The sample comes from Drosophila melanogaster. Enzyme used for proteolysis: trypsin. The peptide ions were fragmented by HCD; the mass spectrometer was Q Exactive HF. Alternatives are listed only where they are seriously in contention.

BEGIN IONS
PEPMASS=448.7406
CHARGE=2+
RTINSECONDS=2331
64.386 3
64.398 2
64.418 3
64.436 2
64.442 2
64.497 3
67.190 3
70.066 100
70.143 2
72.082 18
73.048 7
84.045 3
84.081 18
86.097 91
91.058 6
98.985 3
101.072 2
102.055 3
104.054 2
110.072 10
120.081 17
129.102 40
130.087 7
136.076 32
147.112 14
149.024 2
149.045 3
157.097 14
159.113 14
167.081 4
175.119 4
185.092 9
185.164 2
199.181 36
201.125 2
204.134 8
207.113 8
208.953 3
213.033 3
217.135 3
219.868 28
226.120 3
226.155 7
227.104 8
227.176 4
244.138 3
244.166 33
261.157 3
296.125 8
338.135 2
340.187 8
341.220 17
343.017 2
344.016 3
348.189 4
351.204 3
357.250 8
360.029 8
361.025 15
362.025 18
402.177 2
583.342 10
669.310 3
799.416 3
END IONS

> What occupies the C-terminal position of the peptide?
Lysine (K)

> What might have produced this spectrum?
PSEPELPK - 99%

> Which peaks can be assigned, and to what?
{"P immonium": 70.066, "E-H2O immonium": 84.045, "K-NH3 immonium": 84.081, "L/I immonium": 86.097, "E immonium": 102.055, "y(1)-H2O": 129.102, "y(1)-NH3": 130.087, "y(1)": 147.112, "a(2)": 157.097, "b(2)-H2O": 167.081, "b(2)": 185.092, "y(2)-H2O": 226.155, "int(EP)": 227.104, "y(2)": 244.166, "b(3)-H2O": 296.125, "int(PEL)": 340.187, "y(6)-NH3^2": 348.189, "y(3)": 357.250, "y(5)": 583.342, "y(7)": 799.416}

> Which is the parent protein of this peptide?
LD12946p (MSBP, Q9VXM4), residues 71 to 78.